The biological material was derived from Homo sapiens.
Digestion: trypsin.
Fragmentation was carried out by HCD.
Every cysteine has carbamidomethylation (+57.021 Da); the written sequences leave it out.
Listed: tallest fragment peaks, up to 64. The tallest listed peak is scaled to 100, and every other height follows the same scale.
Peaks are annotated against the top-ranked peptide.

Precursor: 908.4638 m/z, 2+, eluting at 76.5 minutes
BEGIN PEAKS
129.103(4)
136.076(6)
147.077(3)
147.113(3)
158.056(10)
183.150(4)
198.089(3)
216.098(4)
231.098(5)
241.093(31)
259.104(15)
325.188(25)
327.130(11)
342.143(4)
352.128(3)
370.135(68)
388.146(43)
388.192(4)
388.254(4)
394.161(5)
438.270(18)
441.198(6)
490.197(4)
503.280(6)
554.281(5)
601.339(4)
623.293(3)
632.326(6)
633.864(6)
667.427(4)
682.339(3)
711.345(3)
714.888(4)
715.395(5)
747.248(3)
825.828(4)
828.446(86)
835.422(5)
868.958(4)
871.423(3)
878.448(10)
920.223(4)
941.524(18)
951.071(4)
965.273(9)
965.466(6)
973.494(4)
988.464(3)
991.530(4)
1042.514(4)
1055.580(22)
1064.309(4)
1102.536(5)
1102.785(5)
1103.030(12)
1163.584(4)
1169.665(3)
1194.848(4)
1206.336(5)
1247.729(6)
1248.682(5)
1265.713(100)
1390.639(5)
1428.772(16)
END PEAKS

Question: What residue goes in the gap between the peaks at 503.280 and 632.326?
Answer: The match is glutamate (E): gap 129.046, residue mass 129.043.

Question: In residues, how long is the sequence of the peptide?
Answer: The peptide has 15 residues.

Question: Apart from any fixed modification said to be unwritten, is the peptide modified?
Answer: Yes. What should be reported: carbamylation on the N-terminus.

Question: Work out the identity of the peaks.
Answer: y1-H2O (129.103) | Y immonium (136.076) | y1 (147.113) | b1 (158.056) | int. TE (231.098) | b2-H2O (241.093) | b2 (259.104) | int. PLN (325.188) | b3-H2O (370.135) | b3 (388.146) | y3 (388.254) | int. TEY (394.161) | int. PLNL (438.270) | int. PVED (441.198) | y4 (503.280) | int. PVEDI (554.281) | y5 (632.326) | int. PVEDIQ (682.339) | y12++ (714.888) | y12++ M+1 (715.395) | y7 (828.446) | y8 (941.524) | b8 (988.464) | y9 (1055.580) | y11-NH3 (1248.682) | y11 (1265.713) | y12 (1428.772)

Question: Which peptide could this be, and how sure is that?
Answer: (+43.01)-NTEYPLNLPVEDIQK, probability 0.99

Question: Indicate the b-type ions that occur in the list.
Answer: b1, b2, b3 and b8.

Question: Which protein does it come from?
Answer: MORC family CW-type zinc finger protein 3 (MORC3, Q14149), residues 390 to 404.